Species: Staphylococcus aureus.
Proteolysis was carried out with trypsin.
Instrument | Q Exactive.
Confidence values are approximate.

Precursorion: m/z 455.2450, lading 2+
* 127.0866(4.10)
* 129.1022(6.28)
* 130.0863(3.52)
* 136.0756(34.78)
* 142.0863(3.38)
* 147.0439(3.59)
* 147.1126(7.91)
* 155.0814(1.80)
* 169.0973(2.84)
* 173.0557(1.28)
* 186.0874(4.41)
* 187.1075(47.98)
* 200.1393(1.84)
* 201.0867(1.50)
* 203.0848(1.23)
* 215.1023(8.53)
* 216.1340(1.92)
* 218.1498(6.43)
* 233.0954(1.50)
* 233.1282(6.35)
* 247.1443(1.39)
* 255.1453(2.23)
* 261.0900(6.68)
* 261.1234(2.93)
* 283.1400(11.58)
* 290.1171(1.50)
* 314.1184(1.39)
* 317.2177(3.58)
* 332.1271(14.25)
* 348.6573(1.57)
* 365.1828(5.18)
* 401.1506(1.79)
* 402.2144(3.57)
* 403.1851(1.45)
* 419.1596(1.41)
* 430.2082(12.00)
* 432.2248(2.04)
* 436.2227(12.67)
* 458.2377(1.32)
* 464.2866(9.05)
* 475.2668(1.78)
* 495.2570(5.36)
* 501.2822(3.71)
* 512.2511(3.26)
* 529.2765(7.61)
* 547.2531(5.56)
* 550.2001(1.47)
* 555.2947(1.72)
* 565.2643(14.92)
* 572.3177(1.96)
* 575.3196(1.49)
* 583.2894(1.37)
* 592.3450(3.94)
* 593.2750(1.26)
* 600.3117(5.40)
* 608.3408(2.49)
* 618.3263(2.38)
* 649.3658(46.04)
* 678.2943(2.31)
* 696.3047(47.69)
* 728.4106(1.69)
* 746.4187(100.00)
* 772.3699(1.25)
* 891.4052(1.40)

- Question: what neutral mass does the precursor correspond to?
  908.475 Da, from (m/z − 1.00728) × 2.

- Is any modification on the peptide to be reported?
  Nope.

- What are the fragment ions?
  147.11 is y(1), 218.15 is y(2), 317.22 is y(3), 464.29 is y(4), 592.35 is y(5), 649.37 is y(6), 746.42 is y(7), 261.12 is b(2), 593.28 is b(5), 129.10 is y(1)-H2O, 130.09 is y(1)-NH3, 200.14 is y(2)-H2O, 575.32 is y(5)-NH3, 233.13 is a(2), 127.09 is internal-PG-CO, 155.08 is internal-PG, 186.09 is internal-GQ, 247.14 is internal-FV, 283.14 is internal-PGQ, 430.21 is internal-PGQF, 432.22 is internal-GQFV, 529.28 is internal-PGQFV, 600.31 is internal-PGQFVA, 136.08 is imm(Y)

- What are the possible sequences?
  YPGQFVAK, 99%